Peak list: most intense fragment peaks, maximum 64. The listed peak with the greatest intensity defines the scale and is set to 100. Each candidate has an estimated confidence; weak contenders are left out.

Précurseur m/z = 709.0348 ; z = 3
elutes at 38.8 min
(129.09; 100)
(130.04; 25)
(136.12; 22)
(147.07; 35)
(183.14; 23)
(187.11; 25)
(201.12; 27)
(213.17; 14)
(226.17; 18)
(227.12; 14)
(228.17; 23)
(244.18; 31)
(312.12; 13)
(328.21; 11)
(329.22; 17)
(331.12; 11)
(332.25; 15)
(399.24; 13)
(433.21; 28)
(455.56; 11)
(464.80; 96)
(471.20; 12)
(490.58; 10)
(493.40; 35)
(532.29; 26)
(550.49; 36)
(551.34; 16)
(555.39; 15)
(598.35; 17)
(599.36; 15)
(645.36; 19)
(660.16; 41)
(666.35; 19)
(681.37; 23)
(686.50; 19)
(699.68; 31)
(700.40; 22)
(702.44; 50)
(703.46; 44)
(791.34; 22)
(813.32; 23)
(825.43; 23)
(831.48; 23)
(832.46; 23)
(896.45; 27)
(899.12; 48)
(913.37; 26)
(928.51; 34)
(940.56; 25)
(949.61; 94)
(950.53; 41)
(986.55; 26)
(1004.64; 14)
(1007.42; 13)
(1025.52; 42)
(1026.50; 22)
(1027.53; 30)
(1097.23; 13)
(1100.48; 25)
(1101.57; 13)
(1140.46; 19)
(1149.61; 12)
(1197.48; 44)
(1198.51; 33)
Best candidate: AGVTFRYTEN[Deamidated]GPEGLVTGKK
Confidence: probable, 95%
Chemical formula: C94H149N25O31
Theoretical neutral mass: 2124.0851 Da
Error: -1.2 ppm
What each peak is:
(129.09; 100) b(2) or y(1)-H2O
(130.04; 25) unassigned
(136.12; 22) imm(Y)
(147.07; 35) y(1)
(183.14; 23) unassigned
(187.11; 25) unassigned
(201.12; 27) unassigned
(213.17; 14) unassigned
(226.17; 18) unassigned
(227.12; 14) unassigned
(228.17; 23) b(3)
(244.18; 31) unassigned
(312.12; 13) unassigned
(328.21; 11) unassigned
(329.22; 17) b(4) or y(10)³⁺
(331.12; 11) unassigned
(332.25; 15) y(3)
(399.24; 13) unassigned
(433.21; 28) y(4)
(455.56; 11) unassigned
(464.80; 96) y(9)²⁺
(471.20; 12) unassigned
(490.58; 10) unassigned
(493.40; 35) y(10)²⁺
(532.29; 26) y(5)
(550.49; 36) y(11)²⁺ or y(15)³⁺
(551.34; 16) unassigned
(555.39; 15) unassigned
(598.35; 17) unassigned
(599.36; 15) unassigned
(645.36; 19) y(6)
(660.16; 41) unassigned
(666.35; 19) unassigned
(681.37; 23) unassigned
(686.50; 19) unassigned
(699.68; 31) unassigned
(700.40; 22) unassigned
(702.44; 50) y(7)
(703.46; 44) unassigned
(791.34; 22) unassigned
(813.32; 23) unassigned
(825.43; 23) y(15)²⁺
(831.48; 23) y(8)
(832.46; 23) unassigned
(896.45; 27) b(8)
(899.12; 48) y(16)²⁺
(913.37; 26) unassigned
(928.51; 34) y(9)
(940.56; 25) y(17)-H2O²⁺
(949.61; 94) y(17)²⁺
(950.53; 41) unassigned
(986.55; 26) unassigned
(1004.64; 14) unassigned
(1007.42; 13) b(9)-H2O
(1025.52; 42) b(9)
(1026.50; 22) b(9) 13C
(1027.53; 30) y(19)²⁺
(1097.23; 13) unassigned
(1100.48; 25) y(11)
(1101.57; 13) y(11) 13C
(1140.46; 19) b(10)
(1149.61; 12) unassigned
(1197.48; 44) b(11)
(1198.51; 33) b(11) 13C

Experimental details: For digestion, trypsin was used. Fragmentation: HCD; instrument: Orbitrap Fusion. Fragment m/z values are accurate only to about 0.5.